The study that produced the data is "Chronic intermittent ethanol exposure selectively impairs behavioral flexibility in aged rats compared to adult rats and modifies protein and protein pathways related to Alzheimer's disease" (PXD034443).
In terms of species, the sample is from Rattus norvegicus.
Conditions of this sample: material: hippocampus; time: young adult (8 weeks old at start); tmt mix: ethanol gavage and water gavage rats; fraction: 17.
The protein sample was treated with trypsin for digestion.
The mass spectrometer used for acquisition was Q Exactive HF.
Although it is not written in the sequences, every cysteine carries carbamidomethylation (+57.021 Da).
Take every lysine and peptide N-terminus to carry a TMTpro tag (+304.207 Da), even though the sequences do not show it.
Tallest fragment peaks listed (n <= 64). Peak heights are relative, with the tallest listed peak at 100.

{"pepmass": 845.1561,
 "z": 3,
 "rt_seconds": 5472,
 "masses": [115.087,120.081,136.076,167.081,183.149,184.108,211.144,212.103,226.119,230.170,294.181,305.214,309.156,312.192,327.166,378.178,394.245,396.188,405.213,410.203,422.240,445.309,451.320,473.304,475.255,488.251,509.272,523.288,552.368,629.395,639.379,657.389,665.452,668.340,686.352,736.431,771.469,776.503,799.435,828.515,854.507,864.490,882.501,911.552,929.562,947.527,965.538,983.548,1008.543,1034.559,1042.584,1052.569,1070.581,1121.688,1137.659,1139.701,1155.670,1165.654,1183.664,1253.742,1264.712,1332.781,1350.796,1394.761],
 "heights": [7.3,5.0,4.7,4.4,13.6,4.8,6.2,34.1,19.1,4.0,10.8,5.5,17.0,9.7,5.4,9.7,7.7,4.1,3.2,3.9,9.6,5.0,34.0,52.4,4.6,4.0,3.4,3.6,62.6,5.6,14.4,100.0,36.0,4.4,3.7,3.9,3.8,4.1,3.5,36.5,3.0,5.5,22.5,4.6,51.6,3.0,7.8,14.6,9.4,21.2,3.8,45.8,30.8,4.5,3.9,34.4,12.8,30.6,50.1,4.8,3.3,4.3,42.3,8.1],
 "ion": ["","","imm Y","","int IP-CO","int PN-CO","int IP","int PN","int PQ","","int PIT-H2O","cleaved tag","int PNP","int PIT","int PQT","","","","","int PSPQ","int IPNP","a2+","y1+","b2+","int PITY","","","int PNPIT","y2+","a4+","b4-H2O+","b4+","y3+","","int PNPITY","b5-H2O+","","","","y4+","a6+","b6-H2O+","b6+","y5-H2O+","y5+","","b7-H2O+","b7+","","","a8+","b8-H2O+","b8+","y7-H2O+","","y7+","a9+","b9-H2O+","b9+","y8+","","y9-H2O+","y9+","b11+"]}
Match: PAPSPQTSIPNPITYLTK (confidence 99%)
Explained intensity: 89%
Protein: NADH dehydrogenase [ubiquinone] 1 beta subcomplex subunit 10 (Ndufb10, A6HCX0)
Location: 18-35
Taxon: Rattus norvegicus
Measured neutral mass: 2532.446 Da
Residues the ladder does not order: P1-A2, P3-S4, P5-Q6, P12-I13